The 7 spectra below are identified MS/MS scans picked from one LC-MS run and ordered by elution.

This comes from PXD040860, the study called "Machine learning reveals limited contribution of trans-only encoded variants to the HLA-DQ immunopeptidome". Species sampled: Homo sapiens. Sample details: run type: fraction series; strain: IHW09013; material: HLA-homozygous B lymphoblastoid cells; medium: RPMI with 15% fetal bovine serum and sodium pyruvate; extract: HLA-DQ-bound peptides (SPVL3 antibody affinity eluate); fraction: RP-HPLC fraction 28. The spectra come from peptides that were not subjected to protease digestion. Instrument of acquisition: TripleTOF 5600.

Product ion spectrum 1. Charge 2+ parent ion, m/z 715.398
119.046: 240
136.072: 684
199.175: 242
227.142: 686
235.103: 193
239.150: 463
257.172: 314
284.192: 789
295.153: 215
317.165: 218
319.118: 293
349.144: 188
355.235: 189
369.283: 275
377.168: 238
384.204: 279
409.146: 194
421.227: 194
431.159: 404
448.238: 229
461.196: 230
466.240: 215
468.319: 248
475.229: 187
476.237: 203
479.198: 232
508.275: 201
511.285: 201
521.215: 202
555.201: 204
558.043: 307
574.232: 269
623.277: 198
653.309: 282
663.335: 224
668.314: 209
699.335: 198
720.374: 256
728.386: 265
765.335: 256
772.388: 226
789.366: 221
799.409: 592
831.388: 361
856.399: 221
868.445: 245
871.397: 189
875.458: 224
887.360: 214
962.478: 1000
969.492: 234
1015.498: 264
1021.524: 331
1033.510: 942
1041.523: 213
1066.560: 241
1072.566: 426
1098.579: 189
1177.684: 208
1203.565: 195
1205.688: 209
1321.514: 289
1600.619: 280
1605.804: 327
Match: ILGLAYAMAHTGVI - 90%
Elemental formula: C66H108N16O17S
Theoretical neutral mass: 1428.7799 Da
Backbone bonds with an ion: 6 of 13
Order taken from the database: I1-G3, M8-H10, T11-I14
Fragment annotation: y9+ = 962.478; y10+ = 1033.510; b3+ = 284.192; y8+ = 799.409; y7+ = 728.386; y10-H2O+ = 1015.498; b5+ = 468.319; a2+ = 199.175; b10+ = 1041.523; y5-H2O+ = 508.275; internal-LGLA = 355.235

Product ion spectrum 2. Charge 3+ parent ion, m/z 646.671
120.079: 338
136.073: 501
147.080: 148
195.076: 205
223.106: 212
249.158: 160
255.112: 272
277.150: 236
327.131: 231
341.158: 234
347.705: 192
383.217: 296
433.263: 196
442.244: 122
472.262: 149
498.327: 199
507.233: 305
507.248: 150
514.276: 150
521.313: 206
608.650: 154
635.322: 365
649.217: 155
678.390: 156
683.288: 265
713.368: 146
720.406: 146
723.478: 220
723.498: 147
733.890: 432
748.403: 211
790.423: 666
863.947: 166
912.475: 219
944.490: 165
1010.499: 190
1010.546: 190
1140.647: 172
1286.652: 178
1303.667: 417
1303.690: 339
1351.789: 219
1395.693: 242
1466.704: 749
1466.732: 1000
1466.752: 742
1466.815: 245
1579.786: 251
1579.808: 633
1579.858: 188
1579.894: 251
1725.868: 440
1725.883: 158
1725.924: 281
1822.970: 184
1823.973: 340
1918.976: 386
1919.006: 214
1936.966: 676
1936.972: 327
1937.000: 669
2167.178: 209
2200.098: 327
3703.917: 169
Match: NPFIYYIFDSYIRRA - 99%
Elemental formula: C94H132N22O23
Theoretical neutral mass: 1936.9836 Da
Backbone bonds with an ion: 9 of 14
Order taken from the database: F8-D9, Y11-A15
Fragment annotation: y11+ = 1466.752; y12++ = 790.423; y12+ = 1579.808; imm. Y = 136.073; y11++ = 733.890; b5+ = 635.322; y14+ = 1823.973; y10+ = 1303.690; imm. F = 120.079; y6++ = 383.217; b3-H2O+ = 341.158; y14++ = 912.475; y6-NH3+ = 748.403; b2-NH3+ = 195.076; y4-NH3+ = 498.327; internal-YIR = 433.263; y8-NH3+ = 1010.499; y10-NH3+ = 1286.652; y9+ = 1140.647; y13++ = 863.947; y5+ = 678.390; y14+++ = 608.650; y8++ = 514.276; b4+ = 472.262

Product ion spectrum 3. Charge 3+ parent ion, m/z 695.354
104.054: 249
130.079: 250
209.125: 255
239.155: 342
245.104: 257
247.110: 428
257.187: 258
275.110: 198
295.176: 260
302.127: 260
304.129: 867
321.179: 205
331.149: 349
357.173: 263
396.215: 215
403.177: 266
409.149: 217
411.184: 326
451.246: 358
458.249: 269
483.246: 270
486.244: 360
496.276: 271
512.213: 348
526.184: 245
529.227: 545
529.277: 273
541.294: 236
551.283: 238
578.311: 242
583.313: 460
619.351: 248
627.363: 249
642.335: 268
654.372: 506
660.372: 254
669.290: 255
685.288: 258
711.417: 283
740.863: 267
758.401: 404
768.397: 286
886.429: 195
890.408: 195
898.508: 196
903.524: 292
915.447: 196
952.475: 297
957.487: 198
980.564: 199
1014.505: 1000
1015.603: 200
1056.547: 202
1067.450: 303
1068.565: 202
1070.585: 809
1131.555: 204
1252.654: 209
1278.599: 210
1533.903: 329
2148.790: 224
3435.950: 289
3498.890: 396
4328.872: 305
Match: MATPLLMQALPM[+15.9949]GALPQGPM - 90%
Elemental formula: C91H154N22O25S4
Theoretical neutral mass: 2083.0338 Da
Backbone bonds with an ion: 9 of 19
Order taken from the database: M1-T3, P4-L6, P11-A14, P16-G18, P19-M20
Fragment annotation: y10+ = 1014.505; b3+ = 304.129; b10+ = 1070.585; y5+ = 529.227; internal-PLLMQA = 654.372; y2+ = 247.110; b7+ = 758.401; internal-PM[+15.9949]GAL = 486.244; internal-MQA = 331.149; y5-NH3+ = 512.213; b5-H2O+ = 496.276; y6+ = 642.335; b6+ = 627.363; imm. M = 104.054; b9+ = 957.487; b8+ = 886.429

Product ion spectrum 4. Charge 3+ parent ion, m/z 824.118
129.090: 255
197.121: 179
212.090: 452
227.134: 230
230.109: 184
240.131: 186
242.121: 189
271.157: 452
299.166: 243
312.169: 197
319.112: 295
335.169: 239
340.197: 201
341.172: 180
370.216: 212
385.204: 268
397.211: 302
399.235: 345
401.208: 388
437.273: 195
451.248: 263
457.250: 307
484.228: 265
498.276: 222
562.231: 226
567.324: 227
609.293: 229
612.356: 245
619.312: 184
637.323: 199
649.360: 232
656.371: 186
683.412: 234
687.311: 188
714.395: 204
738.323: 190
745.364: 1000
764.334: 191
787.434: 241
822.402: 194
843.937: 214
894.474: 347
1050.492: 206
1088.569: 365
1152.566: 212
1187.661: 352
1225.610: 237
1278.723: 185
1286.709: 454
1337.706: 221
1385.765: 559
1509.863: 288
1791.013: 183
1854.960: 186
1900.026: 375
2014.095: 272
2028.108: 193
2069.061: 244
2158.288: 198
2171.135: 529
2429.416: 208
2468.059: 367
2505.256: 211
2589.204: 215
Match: AAGVASLLTTAEVVVTEIPKEEKD - 90%
Elemental formula: C108H184N26O39
Theoretical neutral mass: 2469.3214 Da
Backbone bonds with an ion: 10 of 23
Order taken from the database: A1-V4, T10-E12, T16-I18, P19-D24
Fragment annotation: y6+ = 745.364; y12+ = 1385.765; y11+ = 1286.709; internal-TAEV = 401.208; y9+ = 1088.569; y10+ = 1187.661; y16++ = 894.474; b6+ = 457.250; y18+ = 2014.095; b4+ = 299.166; b8+ = 683.412; y15++ = 843.937; b5+ = 370.216

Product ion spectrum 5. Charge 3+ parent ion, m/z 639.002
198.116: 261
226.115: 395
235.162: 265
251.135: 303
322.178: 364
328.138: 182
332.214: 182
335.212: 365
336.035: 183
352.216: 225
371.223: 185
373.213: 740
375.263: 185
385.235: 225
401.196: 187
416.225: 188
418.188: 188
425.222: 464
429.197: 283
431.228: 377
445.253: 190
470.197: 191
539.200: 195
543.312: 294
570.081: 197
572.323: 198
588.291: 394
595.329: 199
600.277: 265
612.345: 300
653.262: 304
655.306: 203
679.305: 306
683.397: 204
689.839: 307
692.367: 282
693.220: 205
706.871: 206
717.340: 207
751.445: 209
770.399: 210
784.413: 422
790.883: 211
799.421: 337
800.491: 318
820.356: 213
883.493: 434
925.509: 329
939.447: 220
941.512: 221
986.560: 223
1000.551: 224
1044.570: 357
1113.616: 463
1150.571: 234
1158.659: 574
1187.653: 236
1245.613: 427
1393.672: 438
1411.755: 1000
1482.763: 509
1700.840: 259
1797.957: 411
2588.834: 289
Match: DVTPQNFLAVLRGDAEAV - 90%
Elemental formula: C84H135N23O28
Theoretical neutral mass: 1913.9847 Da
Backbone bonds with an ion: 8 of 17
Order taken from the database: D1-V2, T3-N6, A9-L11, R12-G13, D14-A15, E16-A17
Fragment annotation: b13+ = 1411.755; y11+ = 1113.616; b17+ = 1797.957; b15++ = 799.421; y16+ = 1700.840; y10+ = 1000.551; b15-NH3++ = 790.883; y7+ = 717.340; b6+ = 655.306

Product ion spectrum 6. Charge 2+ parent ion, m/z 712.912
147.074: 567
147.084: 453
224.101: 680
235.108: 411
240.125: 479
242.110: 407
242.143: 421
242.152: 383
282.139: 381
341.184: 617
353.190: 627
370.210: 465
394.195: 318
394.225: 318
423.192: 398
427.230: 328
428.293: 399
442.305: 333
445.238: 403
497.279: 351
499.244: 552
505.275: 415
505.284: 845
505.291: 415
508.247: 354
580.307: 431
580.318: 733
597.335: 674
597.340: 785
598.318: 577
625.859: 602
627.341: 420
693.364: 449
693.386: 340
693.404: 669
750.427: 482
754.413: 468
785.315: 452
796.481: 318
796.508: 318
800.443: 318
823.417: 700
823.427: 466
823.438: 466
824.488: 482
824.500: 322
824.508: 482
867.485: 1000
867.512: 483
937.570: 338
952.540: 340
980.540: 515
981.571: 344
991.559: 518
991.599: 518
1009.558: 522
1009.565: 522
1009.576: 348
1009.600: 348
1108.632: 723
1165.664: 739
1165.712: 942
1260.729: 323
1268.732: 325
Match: GVPGSVASVLLQGLAG - 99%
Elemental formula: C63H109N17O20
Theoretical neutral mass: 1423.8035 Da
Backbone bonds with an ion: 8 of 15
Order taken from the database: G1-V2, P3-V6, A7-V9, A15-G16
Fragment annotation: b10+ = 867.485; b13+ = 1165.664; b12+ = 1108.632; y2+ = 147.074; b11+ = 980.540; b9+ = 754.413; y5+ = 445.238; y3-H2O+ = 242.152; b6+ = 497.279; y11-H2O+ = 1009.600; y14+ = 1268.732; b14-H2O+ = 1260.729

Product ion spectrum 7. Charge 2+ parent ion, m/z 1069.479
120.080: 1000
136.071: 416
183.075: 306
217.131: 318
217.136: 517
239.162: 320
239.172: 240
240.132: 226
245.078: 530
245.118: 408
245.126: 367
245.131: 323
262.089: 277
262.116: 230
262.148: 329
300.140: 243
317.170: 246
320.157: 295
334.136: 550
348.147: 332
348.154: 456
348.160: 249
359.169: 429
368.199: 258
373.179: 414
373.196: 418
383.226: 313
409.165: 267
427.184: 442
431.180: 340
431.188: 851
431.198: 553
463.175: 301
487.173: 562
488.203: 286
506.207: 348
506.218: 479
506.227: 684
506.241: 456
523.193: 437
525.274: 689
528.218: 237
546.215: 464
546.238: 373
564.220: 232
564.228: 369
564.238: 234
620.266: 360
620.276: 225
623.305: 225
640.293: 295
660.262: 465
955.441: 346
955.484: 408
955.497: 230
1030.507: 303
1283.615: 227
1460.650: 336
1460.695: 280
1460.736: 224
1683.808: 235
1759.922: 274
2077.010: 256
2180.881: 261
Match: [+42.0106]-SAFDTNPFADPVDVNPFQD - 90%
Elemental formula: C96H132N22O34
Theoretical neutral mass: 2136.9276 Da
Backbone bonds with an ion: 8 of 18
Order taken from the database: S1-F3, P7-D10, P11-V14, F17-D19
Fragment annotation: imm. F = 120.080; internal-PFAD = 431.188; y4+ = 506.227; internal-AFD = 334.136; y2-NH3+ = 245.078; b6-H2O+ = 660.262; b5-H2O+ = 546.215; b3+ = 348.154; internal-DPVD = 427.184; internal-NPF = 359.169; b5+ = 564.228; y5+ = 620.266; y13+ = 1460.650; b2-H2O+ = 183.075; y9+ = 1030.507; b4+ = 463.175; a3+ = 320.157; y4-H2O+ = 488.203; y3+ = 409.165